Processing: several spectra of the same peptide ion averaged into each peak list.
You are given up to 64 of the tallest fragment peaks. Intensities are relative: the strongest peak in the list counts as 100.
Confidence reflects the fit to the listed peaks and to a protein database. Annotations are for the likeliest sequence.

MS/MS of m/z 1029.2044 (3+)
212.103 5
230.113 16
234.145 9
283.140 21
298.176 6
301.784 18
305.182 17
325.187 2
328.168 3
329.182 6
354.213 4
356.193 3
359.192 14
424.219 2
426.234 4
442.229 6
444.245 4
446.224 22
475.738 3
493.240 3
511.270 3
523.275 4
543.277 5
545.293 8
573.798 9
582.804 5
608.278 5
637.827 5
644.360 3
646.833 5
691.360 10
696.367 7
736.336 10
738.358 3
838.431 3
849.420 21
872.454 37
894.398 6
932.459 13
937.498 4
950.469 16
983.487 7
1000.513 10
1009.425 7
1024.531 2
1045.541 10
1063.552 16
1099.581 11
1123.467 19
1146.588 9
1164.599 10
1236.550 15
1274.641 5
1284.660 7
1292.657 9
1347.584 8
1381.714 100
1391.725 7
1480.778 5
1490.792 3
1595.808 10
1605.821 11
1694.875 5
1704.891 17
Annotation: 359.192 y3 +PDK; 446.224 y4 +S; 545.293 y5 +V; 644.360 y6 +V; 872.454 y8 +PM; 1000.513 y9 +Q; 1099.581 y10 +V; 1284.660 y12 +GQ; 1381.714 y13 +P; 691.360 y13^2; 1480.778 y14 +V; 1595.808 y15 +D; 1694.875 y16 +V; 608.278 b5; 736.336 b7 +GA; 849.420 b8 +L; 950.469 b9 +T; 475.738 b9^2; 1063.552 b10 +L; 1164.599 b11 +T; 582.804 b11^2; 1292.657 b12 +Q; 646.833 b12^2; 1391.725 b13 +V; 696.367 b13^2; 1490.792 b14 +V; 1605.821 b15 +D; 1704.891 b16 +V; 983.487 y9-NH3; 932.459 b9-H2O; 1045.541 b10-H2O; 523.275 b10-H2O^2; 1146.588 b11-H2O; 573.798 b11-H2O^2; 1274.641 b12-H2O; 637.827 b12-H2O^2; 212.103 int(TQ-H2O); 230.113 int(TQ); 283.140 int(PGQ); 325.187 int(VQP); 328.168 int(PMV); 329.182 int(TQV); 356.193 int(QVQ); 442.229 int(QVVD); 444.245 int(TLTQ)
Best match: NLNHEGALTLTQVVDVPGQVQPMVVSPDK
Match confidence: 99%
Calculated mass: 3084.5914 Da
Intensity explained: 79%
Bonds covered: 19 of 28
Taxon: Escherichia coli
Residues whose order the peaks leave open: N1-E5, G6-A7, G18-Q19, P22-M23, P27-K29

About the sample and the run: This one is from Escherichia coli. Fragmented using HCD.